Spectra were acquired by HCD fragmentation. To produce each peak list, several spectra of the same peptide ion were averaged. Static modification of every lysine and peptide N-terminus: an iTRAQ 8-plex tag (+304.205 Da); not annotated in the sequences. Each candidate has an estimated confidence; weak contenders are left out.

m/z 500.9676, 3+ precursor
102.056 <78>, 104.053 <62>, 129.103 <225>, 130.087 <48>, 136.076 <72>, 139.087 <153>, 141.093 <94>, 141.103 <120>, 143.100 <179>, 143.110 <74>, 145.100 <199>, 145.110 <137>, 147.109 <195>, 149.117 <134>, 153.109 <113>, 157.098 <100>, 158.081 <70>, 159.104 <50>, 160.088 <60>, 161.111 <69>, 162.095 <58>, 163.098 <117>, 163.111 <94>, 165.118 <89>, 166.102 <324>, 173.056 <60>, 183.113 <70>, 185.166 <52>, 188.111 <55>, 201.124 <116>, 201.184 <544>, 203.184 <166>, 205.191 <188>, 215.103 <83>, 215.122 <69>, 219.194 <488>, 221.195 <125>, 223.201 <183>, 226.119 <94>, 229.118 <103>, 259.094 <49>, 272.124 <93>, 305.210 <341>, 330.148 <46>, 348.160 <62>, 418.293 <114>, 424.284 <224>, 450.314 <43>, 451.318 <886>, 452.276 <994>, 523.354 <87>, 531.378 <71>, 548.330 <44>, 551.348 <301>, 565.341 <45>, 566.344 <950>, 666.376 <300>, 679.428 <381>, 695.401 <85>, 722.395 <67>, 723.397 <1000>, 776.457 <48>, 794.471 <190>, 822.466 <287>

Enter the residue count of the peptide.
8 residues long.

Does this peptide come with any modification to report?
Yes, it is modified: deamidation on N3.

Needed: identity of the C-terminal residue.
K, that is, lysine.

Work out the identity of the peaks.
451.32 = y1 | 566.34 = y2 | 679.43 = y3 | 452.28 = b1 | 551.35 = b2 | 666.38 = b3 | 723.40 = b4 | 822.47 = b5 | 548.33 = y2-H2O | 424.28 = a1 | 523.35 = a2 | 695.40 = a4 | 794.47 = a5 | 129.10 = int(GV-CO) | 157.10 = int(GV) | 173.06 = int(N[+0.9840]G) | 201.12 = int(LD-CO) | 215.10 = int(VN[+0.9840]) | 229.12 = int(LD) | 272.12 = int(VN[+0.9840]G) | 305.21 = cleaved tag

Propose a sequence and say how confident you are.
FVN[+0.9840]GVLDK, very strong

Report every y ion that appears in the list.
y1, y2 and y3.

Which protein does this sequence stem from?
Transcription antitermination protein NusB (nusB, P0A780), residues 122 to 129.